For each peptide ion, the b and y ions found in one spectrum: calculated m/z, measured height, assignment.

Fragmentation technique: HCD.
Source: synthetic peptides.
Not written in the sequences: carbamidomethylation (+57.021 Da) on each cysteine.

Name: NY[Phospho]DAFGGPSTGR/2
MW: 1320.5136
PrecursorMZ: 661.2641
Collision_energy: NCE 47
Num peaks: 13
175.119 87 y1
232.140 24 y2
316.162 18 y7 2+
333.188 16 y3
358.080 51 b2
420.220 10 y4
473.107 54 b3
517.273 26 y5
574.294 29 y6
631.316 100 y7
778.384 30 y8
849.421 20 y9
964.448 8 y10

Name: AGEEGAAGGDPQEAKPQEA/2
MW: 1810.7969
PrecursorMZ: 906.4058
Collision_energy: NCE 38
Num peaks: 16
129.066 40 b2
258.108 86 b3
347.156 10 y3
387.151 14 b4
444.209 100 y4
499.251 8 y9 2+
515.210 16 b6
572.304 52 y5
586.247 5 b7
643.341 17 y6
772.384 10 y7
815.317 3 b10
997.495 35 y9
1169.543 3 y11
1226.565 8 y12
1297.602 5 y13

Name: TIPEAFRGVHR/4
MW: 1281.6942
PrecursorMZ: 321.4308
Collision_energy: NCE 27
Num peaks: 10
175.119 23 y1
215.139 6 b2
312.178 3 y2
312.688 2 y5 2+
356.861 33 y9 3+
386.222 5 y6 2+
421.741 49 y7 2+
468.268 6 y4
486.262 100 y8 2+
534.789 3 y9 2+

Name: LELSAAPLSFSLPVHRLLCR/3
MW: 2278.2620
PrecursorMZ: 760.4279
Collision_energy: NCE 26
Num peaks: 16
175.119 1 y1
243.134 37 b2
356.218 7 b3
443.250 3 b4
514.287 3 b5
525.803 2 y8 2+
585.324 6 b6
699.395 2 y11 2+
742.911 6 y12 2+
799.453 1 y13 2+
847.980 100 y14 2+
883.498 37 y15 2+
919.017 22 y16 2+
962.533 45 y17 2+
1019.075 40 y18 2+
1083.596 4 y19 2+

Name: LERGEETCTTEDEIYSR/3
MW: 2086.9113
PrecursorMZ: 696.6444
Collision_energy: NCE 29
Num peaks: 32
175.119 10 y1
243.134 3 b2
262.151 20 y2
293.153 2 b5 2+
357.674 4 b6 2+
399.235 3 b3
408.198 17 b7 2+
425.214 59 y3
488.214 9 b8 2+
506.733 3 y8 2+
538.298 42 y4
538.737 3 b9 2+
585.299 11 b5
589.261 2 b10 2+
637.272 2 y10 2+
667.341 47 y5
711.296 6 b12 2+
714.342 34 b6
775.817 2 b13 2+
782.368 100 y6
815.389 53 b7
911.411 73 y7
923.400 1 y15 2+
975.420 29 b8
1012.458 63 y8
1076.468 15 b9
1113.506 39 y9
1177.515 9 b10
1273.536 5 y10
1306.558 4 b11
1421.585 3 b12
1550.628 4 b13

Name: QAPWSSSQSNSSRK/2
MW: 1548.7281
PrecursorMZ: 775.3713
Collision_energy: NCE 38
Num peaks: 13
200.103 14 b2
297.156 8 b3
591.321 9 y5
627.297 10 y11 2+
675.823 18 y12 2+
678.353 23 y6
702.319 8 b13 2+
806.411 8 y7
893.444 28 y8
980.476 42 y9
1067.508 100 y10
1253.587 35 y11
1350.640 55 y12